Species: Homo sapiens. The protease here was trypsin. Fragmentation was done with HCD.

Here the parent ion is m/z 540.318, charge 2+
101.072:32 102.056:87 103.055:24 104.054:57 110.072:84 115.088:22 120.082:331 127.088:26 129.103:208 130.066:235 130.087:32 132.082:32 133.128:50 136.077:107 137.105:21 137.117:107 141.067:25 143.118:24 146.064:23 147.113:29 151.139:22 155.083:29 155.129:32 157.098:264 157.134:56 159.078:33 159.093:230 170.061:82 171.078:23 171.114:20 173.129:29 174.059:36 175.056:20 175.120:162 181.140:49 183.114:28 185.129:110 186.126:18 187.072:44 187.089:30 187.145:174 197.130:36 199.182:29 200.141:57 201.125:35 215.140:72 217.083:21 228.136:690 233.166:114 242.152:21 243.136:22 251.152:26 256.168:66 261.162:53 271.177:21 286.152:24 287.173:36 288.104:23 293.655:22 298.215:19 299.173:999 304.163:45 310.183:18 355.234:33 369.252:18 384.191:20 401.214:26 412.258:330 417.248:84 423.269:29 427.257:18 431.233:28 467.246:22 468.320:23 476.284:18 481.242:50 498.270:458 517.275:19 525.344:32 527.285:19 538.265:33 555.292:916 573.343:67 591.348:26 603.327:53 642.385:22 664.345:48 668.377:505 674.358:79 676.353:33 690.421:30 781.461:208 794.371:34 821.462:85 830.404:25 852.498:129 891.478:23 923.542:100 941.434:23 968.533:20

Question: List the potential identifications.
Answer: (+43.01)-LAALLGPPER (almost certain)

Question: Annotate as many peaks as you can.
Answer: 102.056 is imm E; 127.088 is internal GP-CO; 129.103 is a1; 143.118 is internal LG-CO; 155.083 is internal GP; 157.098 is b1; 157.134 is internal AL-CO; 171.114 is internal LG; 175.120 is y1; 185.129 is internal AL; 200.141 is a2; 228.136 is b2; 256.168 is internal AAL; 271.177 is a3; 286.152 is y2-H2O; 298.215 is internal ALL; 299.173 is b3; 304.163 is y2; 355.234 is internal ALLG; 369.252 is internal AALL; 384.191 is y3-NH3; 401.214 is y3; 412.258 is b4; 481.242 is y4-NH3; 498.270 is y4; 525.344 is b5; 538.265 is y5-NH3; 555.292 is y5; 668.377 is y6; 781.461 is y7; 852.498 is y8; 923.542 is y9